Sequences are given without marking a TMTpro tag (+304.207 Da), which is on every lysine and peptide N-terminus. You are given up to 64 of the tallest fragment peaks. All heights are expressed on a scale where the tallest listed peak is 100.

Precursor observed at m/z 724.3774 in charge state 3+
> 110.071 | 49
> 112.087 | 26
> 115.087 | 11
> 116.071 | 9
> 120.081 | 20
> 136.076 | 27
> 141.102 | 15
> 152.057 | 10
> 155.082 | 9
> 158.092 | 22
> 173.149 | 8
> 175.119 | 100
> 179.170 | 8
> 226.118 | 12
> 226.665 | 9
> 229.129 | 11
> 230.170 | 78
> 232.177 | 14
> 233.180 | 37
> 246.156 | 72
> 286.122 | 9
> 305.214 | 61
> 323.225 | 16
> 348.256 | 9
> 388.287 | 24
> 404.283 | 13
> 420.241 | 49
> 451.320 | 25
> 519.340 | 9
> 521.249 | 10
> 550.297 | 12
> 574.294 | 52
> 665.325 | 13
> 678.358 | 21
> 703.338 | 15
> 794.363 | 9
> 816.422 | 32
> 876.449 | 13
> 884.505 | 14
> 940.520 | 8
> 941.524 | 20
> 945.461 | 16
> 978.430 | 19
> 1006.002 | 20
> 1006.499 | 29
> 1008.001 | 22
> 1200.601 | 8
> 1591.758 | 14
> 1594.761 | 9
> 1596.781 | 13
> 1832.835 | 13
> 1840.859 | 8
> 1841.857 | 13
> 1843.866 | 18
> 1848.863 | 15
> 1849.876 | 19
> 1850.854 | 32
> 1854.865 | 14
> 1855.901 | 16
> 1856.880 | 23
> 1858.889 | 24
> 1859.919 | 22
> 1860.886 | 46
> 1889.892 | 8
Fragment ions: {"175.119": "y(1) +R", "246.156": "y(2) +A", "574.294": "y(5) +AQE", "703.338": "y(6) +E", "816.422": "y(7) +L", "945.461": "y(8) +E", "876.449": "y(12)(2+)", "420.241": "b(1) +D", "665.325": "b(3) +MN", "794.363": "b(4) +E", "678.358": "b(6)(2+) +KE", "158.092": "y(1)-17", "229.129": "y(2)-17", "112.087": "immonium R-17", "305.214": "whole tag"}
Proposed peptide: DMNEKELEAQEAR
Reliability: very strong
Modifications: only the fixed ones
Molecular formula: C78[13C]14H153N21[15N]4O32S
Precursor mass error: -3.8 ppm
Matched intensity: 37%
Bond coverage: 9 of 12
Protein match: RNA polymerase II-associated factor 1 homolog (PAF1, Q8N7H5)
Position in protein: 355-367
Precursor neutral mass: 2170.110 Da

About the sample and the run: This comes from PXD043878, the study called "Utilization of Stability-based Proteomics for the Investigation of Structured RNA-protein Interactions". Source organism: Homo sapiens. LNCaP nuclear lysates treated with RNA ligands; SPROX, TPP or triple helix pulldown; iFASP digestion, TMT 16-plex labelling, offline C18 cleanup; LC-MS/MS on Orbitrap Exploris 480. Conditions of this sample: strain: LNCaP; material: nuclear lysate. Peptides were generated by digestion with trypsin. The peptide ions were fragmented by HCD; the mass spectrometer was Orbitrap Exploris 480.